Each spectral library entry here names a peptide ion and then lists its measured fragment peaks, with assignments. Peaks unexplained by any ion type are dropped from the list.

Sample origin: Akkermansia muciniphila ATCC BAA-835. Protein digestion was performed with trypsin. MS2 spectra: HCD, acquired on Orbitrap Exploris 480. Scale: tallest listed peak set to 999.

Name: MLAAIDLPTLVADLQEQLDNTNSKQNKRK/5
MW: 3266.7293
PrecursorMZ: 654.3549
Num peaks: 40
101.071 313 imm(Q)
104.053 261 imm(M)
129.102 225 y1-H2O
187.144 155 internal TL-CO
199.108 159 internal PT
201.124 168 internal ID-CO
215.139 160 internal TL
217.137 860 a2
229.118 136 internal ID
245.132 430 b2
256.166 128 internal LAA
286.140 141 internal VAD
300.156 127 internal AID
312.195 119 internal LPT
316.170 248 b3
387.208 198 b4
411.261 116 internal PTLV
500.287 138 b5
597.326 325 internal PTLVAD
609.340 343 y10²⁺
615.315 501 b6
666.853 715 y11²⁺
710.709 222 y18³⁺
723.395 829 y12²⁺
728.399 241 b7
743.726 191 y19³⁺
778.424 121 y13-H2O²⁺
778.916 333 y13-NH3²⁺
787.426 583 y13²⁺
842.943 180 y14-H2O²⁺
843.433 296 y14-NH3²⁺
847.456 398 y22³⁺
851.945 999 y14²⁺
907.465 265 y15-NH3²⁺
907.969 343 y15-NH3²⁺ M+1
915.974 327 y15²⁺
972.513 227 y16²⁺
1030.033 219 y17²⁺
1065.555 543 y18²⁺
1115.091 331 y19²⁺
How sure: 99%

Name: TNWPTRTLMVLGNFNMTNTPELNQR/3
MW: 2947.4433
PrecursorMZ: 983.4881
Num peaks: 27
120.081 433 imm(F)
158.092 120 y1-NH3
159.092 178 imm(W)
175.119 163 y1
187.145 137 internal TL-CO
215.139 82 internal TL
216.098 238 b2
262.120 96 internal NF
303.179 84 y2
417.222 146 y3
530.306 139 y4
551.282 95 b9²⁺
756.399 999 y6
816.423 186 b14²⁺
857.446 297 y7
954.471 122 y8-NH3
970.514 147 b8
971.495 416 y8
1055.520 96 y9-NH3
1072.538 463 y9
1101.549 234 b9
1200.618 368 b10
1203.580 256 y10
1313.702 236 b11
1317.626 209 y11
1370.713 106 b12
1484.768 103 b13
How sure: 99%

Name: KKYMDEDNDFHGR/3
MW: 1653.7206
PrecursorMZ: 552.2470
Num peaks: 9
101.107 14 a1
110.071 56 imm(H)
129.102 999 b2²⁺
136.075 38 imm(Y)
175.119 14 y1
232.140 16 y2
369.201 22 y3
516.268 20 y4
1104.438 16 y9
How sure: 99%